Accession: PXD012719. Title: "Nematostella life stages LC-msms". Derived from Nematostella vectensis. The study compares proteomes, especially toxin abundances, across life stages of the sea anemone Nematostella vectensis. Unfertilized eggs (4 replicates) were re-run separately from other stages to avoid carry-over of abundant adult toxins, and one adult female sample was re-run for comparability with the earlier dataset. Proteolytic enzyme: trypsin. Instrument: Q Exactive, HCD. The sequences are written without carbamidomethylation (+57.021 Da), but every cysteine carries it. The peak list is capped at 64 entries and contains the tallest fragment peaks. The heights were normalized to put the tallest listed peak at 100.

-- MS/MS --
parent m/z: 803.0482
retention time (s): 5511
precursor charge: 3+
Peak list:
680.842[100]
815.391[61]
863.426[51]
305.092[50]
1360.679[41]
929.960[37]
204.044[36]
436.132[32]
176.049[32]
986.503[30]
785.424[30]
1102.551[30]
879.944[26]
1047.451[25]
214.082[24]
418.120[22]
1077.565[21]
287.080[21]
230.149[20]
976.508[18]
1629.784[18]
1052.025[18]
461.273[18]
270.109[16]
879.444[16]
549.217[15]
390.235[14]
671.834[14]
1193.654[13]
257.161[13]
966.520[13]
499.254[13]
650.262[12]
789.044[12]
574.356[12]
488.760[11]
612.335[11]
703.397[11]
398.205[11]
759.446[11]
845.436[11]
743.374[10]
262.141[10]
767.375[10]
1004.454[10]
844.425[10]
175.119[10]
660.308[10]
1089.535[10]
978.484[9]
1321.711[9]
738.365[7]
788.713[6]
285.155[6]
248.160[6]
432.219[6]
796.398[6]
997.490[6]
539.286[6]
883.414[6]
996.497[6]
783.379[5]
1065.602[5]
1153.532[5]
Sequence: [Carbamyl]-CTMLTKPGDPGETICEIAKDK
Reliability: 0.90
Modified residues: carbamylation on the N-terminus
Elemental formula: C99H167N27O36S3
Monoisotopic mass: 2406.1229 Da
Intensity explained: 75%
Backbone bonds with an ion: 16 of 20
Protein's organism: Nematostella vectensis
Observed mass: 2406.123 Da
What each peak is: a1 (176.049) | b1 (204.044) | internal TK (230.149) | y2 (262.141) | internal PGD (270.109) | b2-H2O (287.080) | b2 (305.092) | y3 (390.235) | internal KPGD (398.205) | b3-H2O (418.120) | y7 2+ (432.219) | b3 (436.132) | y4 (461.273) | y8 2+ (488.760) | y9 2+ (539.286) | b4 (549.217) | y5 (574.356) | b5 (650.262) | y12-H2O 2+ (671.834) | y12 2+ (680.842) | y6 (703.397) | y13 2+ (738.365) | y15 2+ (815.391) | y7 (863.426) | y16 2+ (879.444) | y16 2+ isotope (879.944) | y17 2+ (929.960) | y8 (976.508) | y18 2+ (986.503) | b9 (1047.451) | y19 2+ (1052.025) | y9 (1077.565) | y20 2+ (1102.551) | y12 (1360.679) | y15 (1629.784)